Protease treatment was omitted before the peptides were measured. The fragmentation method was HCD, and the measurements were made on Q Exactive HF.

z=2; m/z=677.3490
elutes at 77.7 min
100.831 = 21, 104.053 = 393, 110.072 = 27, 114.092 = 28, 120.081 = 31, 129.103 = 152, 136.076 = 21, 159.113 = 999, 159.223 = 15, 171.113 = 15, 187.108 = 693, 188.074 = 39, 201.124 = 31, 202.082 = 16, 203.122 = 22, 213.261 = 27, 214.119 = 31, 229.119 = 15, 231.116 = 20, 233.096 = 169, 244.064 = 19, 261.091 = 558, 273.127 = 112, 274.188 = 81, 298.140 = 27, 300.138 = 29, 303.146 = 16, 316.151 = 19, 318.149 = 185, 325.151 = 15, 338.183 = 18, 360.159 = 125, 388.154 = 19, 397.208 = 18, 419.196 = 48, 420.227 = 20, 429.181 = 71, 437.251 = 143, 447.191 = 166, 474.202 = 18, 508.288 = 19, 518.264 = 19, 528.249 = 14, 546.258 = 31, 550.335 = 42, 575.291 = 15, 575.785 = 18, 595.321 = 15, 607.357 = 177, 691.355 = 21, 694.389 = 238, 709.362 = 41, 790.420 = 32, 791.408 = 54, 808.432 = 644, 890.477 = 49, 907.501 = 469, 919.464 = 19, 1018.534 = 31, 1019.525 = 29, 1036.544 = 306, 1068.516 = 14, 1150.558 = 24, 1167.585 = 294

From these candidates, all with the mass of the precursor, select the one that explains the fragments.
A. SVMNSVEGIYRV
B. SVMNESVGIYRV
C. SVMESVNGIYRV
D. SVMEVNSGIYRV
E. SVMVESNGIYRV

D: SVMEVNSGIYRV.

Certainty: confident, 99%
Marked peaks: a2 159.113 | b2 187.108 | y7 808.432 | int ME 261.091 | y8 907.501 | imm(M) 104.053 | y9 1036.544 | y10 1167.585 | y6 694.389 | b3 318.149 | y5 607.357 | int ME-CO 233.096 | b4 447.191 | y3 437.251 | int VME 360.159 | y2 274.188 | b4-H2O 429.181 | y7-NH3 791.408 | y8-NH3 890.477 | a4 419.196 | y4 550.335 | y7-H2O 790.420 | int VN 214.119 | y9-H2O 1018.534 | b5 546.258 | int EV-CO 201.124 | y9-NH3 1019.525 | b3-H2O 300.138 | y10-NH3 1150.558 | int VM-CO 203.122 | imm(Y) 136.076 | y3-NH3 420.227 | int VM 231.116 | a5 518.264 | int MEVN 474.202 | y10-NH3²⁺ 575.785 | int NS 202.082 | int EV 229.119 | int GI 171.113 | y10-H2O²⁺ 575.291 | b5-H2O 528.249